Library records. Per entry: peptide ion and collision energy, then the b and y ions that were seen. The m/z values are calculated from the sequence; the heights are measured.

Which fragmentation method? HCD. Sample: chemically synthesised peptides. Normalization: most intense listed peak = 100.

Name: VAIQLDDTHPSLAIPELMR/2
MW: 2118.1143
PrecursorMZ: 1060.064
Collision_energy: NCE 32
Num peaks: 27
171.1128 4 b2
175.1190 8 y1
412.2554 7 b4
419.2435 4 y3
645.3389 38 y5
682.8714 4 y12(2+)
740.3848 4 y13(2+)
758.4229 7 y6
829.4600 6 y7
854.4404 7 y15(2+)
856.4411 5 b8
918.4697 6 y16(2+)
975.0117 10 y17(2+)
993.5000 15 b9
1010.5302 4 y18(2+)
1029.5762 6 y9
1126.6289 100 y10
1263.6877 22 y11
1290.6688 6 b12
1361.7059 9 b13
1364.7355 14 y12
1474.7900 10 b14
1479.7625 6 y13
1594.7894 13 y14
1707.8734 5 y15
1835.9320 3 y16
1945.0099 3 b18

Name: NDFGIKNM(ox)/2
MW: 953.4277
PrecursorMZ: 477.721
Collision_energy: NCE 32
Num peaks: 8
166.0532 9 y1
230.0771 100 b2
280.0962 48 y2
377.1456 30 b3
408.1911 97 y3
521.2752 27 y4
578.2966 92 y5
725.3651 47 y6

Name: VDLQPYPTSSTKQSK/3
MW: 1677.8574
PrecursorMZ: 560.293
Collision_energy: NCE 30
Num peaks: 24
147.1128 6 y1
215.1026 29 b2
234.1448 2 y2
328.1867 17 b3
362.2034 3 y3
383.2087 1 y7(2+)
433.7325 3 y8(2+)
456.2453 7 b4
482.2589 99 y9(2+)
490.2984 3 y4
553.2980 2 b5
563.7906 23 y10(2+)
591.3461 3 y5
612.3170 100 y11(2+)
659.3379 2 b12(2+)
676.3463 4 y12(2+)
678.3781 5 y6
732.8883 4 y13(2+)
765.4101 12 y7
790.4017 9 y14(2+)
866.4578 9 y8
963.5106 93 y9
1126.5739 5 y10
1223.6266 18 y11

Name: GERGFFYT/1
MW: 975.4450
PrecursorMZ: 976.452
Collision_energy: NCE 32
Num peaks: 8
187.0713 19 b2
343.1725 100 b3
400.1939 19 b4
430.1973 5 y3
547.2623 22 b5
694.3307 49 b6
790.3882 78 y6
857.3940 81 b7

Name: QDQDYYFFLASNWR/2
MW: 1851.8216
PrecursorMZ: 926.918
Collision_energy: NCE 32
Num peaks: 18
175.1190 11 y1
244.0928 26 b2
361.1983 9 y2
372.1514 8 b3
475.2412 9 y3
487.1783 9 b4
562.2732 33 y4
633.3104 51 y5
650.2416 5 b5
746.3944 49 y6
813.3050 2 b6
893.4628 73 y7
1040.5312 100 y8
1203.5946 80 y9
1366.6578 33 y10
1481.6848 21 y11
1609.7434 9 y12
1724.7704 4 y13

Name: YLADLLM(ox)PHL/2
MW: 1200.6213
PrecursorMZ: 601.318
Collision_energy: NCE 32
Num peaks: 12
269.1608 23 y2
277.1547 47 b2
348.1918 9 b3
366.2136 100 y3
463.2187 7 b4
513.2490 17 y4
576.3028 2 b5
626.3331 16 y5
739.4171 15 y6
854.4440 23 y7
925.4811 65 y8
1038.5652 7 y9

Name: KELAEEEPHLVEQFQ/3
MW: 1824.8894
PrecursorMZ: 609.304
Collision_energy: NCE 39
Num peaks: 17
147.0764 100 y1
258.1448 8 b2
294.1448 20 y2
371.2289 8 b3
415.2005 1 b7(2+)
442.2660 7 b4
532.2563 84 b9(2+)
571.3086 6 b5
588.7984 24 b10(2+)
638.3326 11 b11(2+)
700.3512 6 b6
702.8539 12 b12(2+)
766.8832 2 b13(2+)
829.3938 20 b7
926.4465 12 b8
1063.5055 9 b9
1176.5895 3 b10

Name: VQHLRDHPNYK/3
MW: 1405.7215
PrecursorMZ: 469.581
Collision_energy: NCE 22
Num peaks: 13
147.1128 11 y1
228.1343 18 b2
329.6690 4 y5(2+)
375.2063 7 b6(2+)
443.7357 18 b7(2+)
465.2330 11 y7(2+)
521.2719 14 y4
521.7751 11 y8(2+)
549.2836 7 b9(2+)
590.3045 100 y9(2+)
630.8152 11 b10(2+)
654.3338 18 y10(2+)
658.3307 4 y5

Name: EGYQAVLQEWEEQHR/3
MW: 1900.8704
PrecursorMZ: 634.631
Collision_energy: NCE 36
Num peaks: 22
175.1190 46 y1
187.0713 15 b2
312.1779 27 y2
349.6645 3 y5(2+)
440.2365 31 y3
442.7041 7 y6(2+)
478.1932 4 b4
507.2254 5 y7(2+)
549.2303 7 b5
569.2791 55 y4
571.2547 6 y8(2+)
627.7968 20 y9(2+)
648.2988 4 b6
677.3309 3 y10(2+)
698.3217 76 y5
712.8495 3 y11(2+)
884.4009 100 y6
1013.4435 90 y7
1141.5021 46 y8
1254.5862 27 y9
1353.6545 7 y10
1424.6917 4 y11